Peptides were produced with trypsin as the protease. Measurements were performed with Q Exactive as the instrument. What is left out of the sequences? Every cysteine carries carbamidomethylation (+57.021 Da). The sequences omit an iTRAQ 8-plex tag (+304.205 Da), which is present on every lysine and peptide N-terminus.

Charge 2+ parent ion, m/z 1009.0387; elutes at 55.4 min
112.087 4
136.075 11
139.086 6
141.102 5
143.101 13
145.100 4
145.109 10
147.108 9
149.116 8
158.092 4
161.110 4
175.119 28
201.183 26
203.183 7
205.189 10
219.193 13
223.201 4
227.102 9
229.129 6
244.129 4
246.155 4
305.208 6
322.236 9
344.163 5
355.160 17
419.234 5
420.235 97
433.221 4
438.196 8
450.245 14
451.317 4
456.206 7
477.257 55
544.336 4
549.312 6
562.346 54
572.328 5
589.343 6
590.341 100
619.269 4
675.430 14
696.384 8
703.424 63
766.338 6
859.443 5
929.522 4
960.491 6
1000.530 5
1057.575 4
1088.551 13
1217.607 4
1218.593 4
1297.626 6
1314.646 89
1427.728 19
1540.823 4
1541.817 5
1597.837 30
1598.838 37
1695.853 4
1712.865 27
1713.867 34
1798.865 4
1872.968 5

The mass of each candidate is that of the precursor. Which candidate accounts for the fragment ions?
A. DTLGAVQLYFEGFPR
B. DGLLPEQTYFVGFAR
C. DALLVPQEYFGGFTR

Answer: B (DGLLPEQTYFVGFAR). Per candidate, the matched b and y ions number 6 for A, 18 for B and 3 for C.

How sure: near certain
Labelled peaks: 175.119: y1, 246.155: y2, 450.245: y4, 549.312: y5, 696.384: y6, 859.443: y7, 960.491: y8, 1088.551: y9, 1314.646: y11, 1427.728: y12, 1540.823: y13, 1597.837: y14, 420.235: b1, 477.257: b2, 590.341: b3, 703.424: b4, 929.522: b6, 1057.575: b7, 158.092: y1-NH3, 229.129: y2-NH3, 433.221: y4-NH3, 1297.626: y11-NH3, 572.328: b3-H2O, 562.346: a3, 675.430: a4, 1000.530: precursor-NH3++, 227.102: int(PE), 355.160: int(PEQ), 456.206: int(PEQT), 619.269: int(PEQTY), 766.338: int(PEQTYF), 112.087: imm(R-NH3), 136.075: imm(Y), 1541.817: y13 13C, 1598.838: y14 13C